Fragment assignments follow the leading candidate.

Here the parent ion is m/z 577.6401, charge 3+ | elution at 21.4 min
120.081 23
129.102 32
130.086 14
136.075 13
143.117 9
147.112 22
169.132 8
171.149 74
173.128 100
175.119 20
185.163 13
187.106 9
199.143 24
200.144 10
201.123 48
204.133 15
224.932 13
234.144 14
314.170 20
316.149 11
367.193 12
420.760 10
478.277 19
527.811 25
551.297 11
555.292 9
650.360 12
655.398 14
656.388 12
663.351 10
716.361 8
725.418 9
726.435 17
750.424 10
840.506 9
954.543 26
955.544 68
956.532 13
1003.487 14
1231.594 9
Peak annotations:
147.112	y1
204.133	y2
367.193	y3
1003.487	y8
1231.594	y10
716.361	y12²⁺
201.123	b2
129.102	y1-H2O
130.086	y1-NH3
187.106	y2-NH3
173.128	a2
316.149	internal SLD
136.075	Y immonium
Top candidate: SIVSLDLSQNH[Carbamidomethyl]IYGK [70%]
Observed mass: 1729.898 Da

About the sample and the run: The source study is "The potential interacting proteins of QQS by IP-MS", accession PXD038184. In terms of species, the sample is from Arabidopsis thaliana. The study looks for proteins that interact with QQS during Arabidopsis pollen development. Anther proteins from wild type and from plants overexpressing tagged QQS (35S:QQS-Flag or 35S:QQS-GFP) at flower stages 12-15 were immunoprecipitated with anti-Flag or GFP-Trap beads and analysed by mass spectrometry. Digested with trypsin. The fragmentation method was HCD, and the measurements were made on LTQ.